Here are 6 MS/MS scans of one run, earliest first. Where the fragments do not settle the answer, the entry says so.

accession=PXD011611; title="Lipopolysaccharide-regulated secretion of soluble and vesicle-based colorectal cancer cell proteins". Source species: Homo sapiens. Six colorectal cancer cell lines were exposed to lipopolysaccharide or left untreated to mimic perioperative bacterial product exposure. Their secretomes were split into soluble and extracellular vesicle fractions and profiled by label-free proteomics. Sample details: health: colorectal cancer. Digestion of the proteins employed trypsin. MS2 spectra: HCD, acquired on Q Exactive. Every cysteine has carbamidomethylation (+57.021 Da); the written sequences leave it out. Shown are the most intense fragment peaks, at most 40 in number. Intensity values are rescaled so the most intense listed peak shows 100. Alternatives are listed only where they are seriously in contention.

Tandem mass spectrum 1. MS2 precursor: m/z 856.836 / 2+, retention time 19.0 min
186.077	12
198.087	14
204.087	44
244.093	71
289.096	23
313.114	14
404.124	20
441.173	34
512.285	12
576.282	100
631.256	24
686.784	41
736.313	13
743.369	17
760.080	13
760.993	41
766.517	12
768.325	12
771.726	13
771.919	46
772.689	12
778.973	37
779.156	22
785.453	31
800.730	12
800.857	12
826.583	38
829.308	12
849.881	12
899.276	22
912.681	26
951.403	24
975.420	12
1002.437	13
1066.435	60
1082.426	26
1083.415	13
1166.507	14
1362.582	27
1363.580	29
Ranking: no peptide assigned

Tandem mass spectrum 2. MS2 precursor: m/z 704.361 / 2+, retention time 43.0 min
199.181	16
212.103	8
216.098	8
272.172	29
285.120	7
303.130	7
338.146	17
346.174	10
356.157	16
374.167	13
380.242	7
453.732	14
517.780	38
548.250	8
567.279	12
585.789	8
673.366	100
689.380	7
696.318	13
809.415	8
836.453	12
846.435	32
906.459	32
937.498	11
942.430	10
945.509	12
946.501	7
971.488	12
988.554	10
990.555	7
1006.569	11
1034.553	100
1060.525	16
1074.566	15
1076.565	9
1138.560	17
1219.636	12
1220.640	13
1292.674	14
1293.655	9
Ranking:
- STGGAPTFNVTVT(fo)K - less likely, 20%
- STGGAPTFNVT(fo)VTK - less likely, 20%
Same sequence; the site is what is uncertain.
Fragment matches (first sequence): 216.098 -> int. TGG, 285.120 -> b4-H2O, 303.130 -> b4, 346.174 -> a5, 356.157 -> b5-H2O, 374.167 -> b5, 517.780 -> y9++, 689.380 -> y6, 836.453 -> y7, 937.498 -> y8, 1034.553 -> y9, 1219.636 -> y12, 1220.640 -> y12 13C

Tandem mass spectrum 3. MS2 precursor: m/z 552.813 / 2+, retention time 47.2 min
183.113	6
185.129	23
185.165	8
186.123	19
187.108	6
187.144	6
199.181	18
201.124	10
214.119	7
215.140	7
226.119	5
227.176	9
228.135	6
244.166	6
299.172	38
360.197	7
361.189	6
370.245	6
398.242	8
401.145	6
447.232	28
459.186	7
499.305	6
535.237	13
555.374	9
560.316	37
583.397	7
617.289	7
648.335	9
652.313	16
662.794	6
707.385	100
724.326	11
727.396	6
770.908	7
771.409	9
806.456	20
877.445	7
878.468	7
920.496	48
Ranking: unidentified

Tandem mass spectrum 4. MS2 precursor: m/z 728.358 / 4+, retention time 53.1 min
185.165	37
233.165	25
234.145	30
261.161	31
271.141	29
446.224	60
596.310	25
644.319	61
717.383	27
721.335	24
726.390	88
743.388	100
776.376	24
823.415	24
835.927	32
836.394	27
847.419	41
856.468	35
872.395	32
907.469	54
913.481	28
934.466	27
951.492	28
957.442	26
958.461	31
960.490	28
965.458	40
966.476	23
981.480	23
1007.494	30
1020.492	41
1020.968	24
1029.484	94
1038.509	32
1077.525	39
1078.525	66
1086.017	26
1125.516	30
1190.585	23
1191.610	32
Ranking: unassigned

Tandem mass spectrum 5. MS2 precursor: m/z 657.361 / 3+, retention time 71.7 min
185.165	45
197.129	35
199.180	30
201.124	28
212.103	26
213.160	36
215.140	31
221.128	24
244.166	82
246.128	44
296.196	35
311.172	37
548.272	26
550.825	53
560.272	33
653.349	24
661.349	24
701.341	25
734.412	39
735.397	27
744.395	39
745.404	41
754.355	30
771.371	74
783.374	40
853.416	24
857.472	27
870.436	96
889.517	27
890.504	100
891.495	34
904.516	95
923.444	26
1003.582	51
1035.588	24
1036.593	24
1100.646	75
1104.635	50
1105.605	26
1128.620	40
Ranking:
- IGPYQ(deam)PNVPVGIDYVIPK - more likely than not, 80%
Fragment matches: 185.165 -> int. VI-CO, 197.129 -> int. VP, 212.103 -> int. PN, 213.160 -> int. VI, 244.166 -> y2, 296.196 -> int. VPV, 311.172 -> int. PNV, 550.825 -> y10++, 560.272 -> b5, 734.412 -> y6, 771.371 -> b7, 853.416 -> b8-NH3, 870.436 -> b8, 904.516 -> y8, 1003.582 -> y9, 1100.646 -> y10

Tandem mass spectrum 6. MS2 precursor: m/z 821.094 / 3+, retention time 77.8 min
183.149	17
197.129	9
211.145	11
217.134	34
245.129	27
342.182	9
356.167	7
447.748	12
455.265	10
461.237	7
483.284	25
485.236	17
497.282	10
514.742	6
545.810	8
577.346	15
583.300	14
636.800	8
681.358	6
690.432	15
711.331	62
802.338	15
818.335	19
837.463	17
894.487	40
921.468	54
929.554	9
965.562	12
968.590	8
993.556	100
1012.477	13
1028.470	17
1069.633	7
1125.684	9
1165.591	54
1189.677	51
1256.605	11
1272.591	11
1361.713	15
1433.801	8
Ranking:
- AVVHGILM(ox)GVPVPFPIPEP(ox)DGCK - less likely, 15%
- AVVHGILM(ox)GVPVPFPIP(ox)EPDGCK - less likely, 15%
- AVVHGILM(ox)GVPVPFP(ox)IPEPDGCK - less likely, 10%
Same sequence; the site is what is uncertain.
Fragment matches (first sequence): 183.149 -> int. PI-CO, 197.129 -> int. VP, 211.145 -> int. PI, 217.134 -> int. PF-CO, 245.129 -> int. PF, 342.182 -> int. PFP, 447.748 -> b9++, 455.265 -> int. PFPI, 497.282 -> b10++, 514.742 -> y9++, 545.810 -> b11++, 577.346 -> b6, 636.800 -> y11++, 681.358 -> int. PFPIPE, 690.432 -> b7, 818.335 -> y7, 837.463 -> b8, 894.487 -> b9, 929.554 -> b10-CH4SO, 965.562 -> a10, 993.556 -> b10, 1028.470 -> y9, 1125.684 -> b12-CH4SO, 1189.677 -> b12, 1272.591 -> y11, 1433.801 -> b14